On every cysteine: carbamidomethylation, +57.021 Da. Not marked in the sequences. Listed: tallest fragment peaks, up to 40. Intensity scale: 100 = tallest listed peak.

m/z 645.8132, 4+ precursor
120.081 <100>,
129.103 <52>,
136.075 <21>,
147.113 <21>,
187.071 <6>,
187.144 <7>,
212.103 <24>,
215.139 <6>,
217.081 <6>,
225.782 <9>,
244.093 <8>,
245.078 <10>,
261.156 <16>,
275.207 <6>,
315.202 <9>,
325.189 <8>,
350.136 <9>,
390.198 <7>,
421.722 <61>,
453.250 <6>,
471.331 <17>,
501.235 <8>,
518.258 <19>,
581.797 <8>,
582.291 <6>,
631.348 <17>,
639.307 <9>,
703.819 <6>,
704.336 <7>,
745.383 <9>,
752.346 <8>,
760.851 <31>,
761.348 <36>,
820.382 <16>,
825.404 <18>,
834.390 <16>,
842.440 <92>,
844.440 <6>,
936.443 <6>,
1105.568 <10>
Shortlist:
1. KKYGQDATNVGDEGGFAPNIQENK - 99%
PTMs: none | Error: -0.6 ppm | Cleavages seen: 13 of 23 | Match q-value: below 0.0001 | Order not fixed by the main ion series: Y3-V10, E13-G15
Peak annotations: 120.081: immonium F; 129.103: b2(2+); 136.075: immonium Y; 147.113: y1; 187.071: int. DA; 212.103: int. PN; 217.081: int. DE-28; 244.093: int. QD; 245.078: int. DE; 261.156: y2; 325.189: int. PNI; 390.198: y3; 421.722: y7(2+); 501.235: y4-17; 518.258: y4; 581.797: b11(2+); 582.291: int. PNIQE; 631.348: y5; 639.307: b12(2+); 745.383: y6; 752.346: b15-17(2+); 760.851: b15(2+); 761.348: b15(2+) M+1; 825.404: y7-17; 834.390: b16(2+); 842.440: y7; 1105.568: b10

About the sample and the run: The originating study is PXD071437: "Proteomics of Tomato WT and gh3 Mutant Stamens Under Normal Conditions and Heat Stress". The sample derives from Solanum lycopersicum. Sample conditions: strain: Micro-Tom; material: stamens from 10 mm floral buds. Proteins were proteolysed with trypsin. Which instrument? Q Exactive.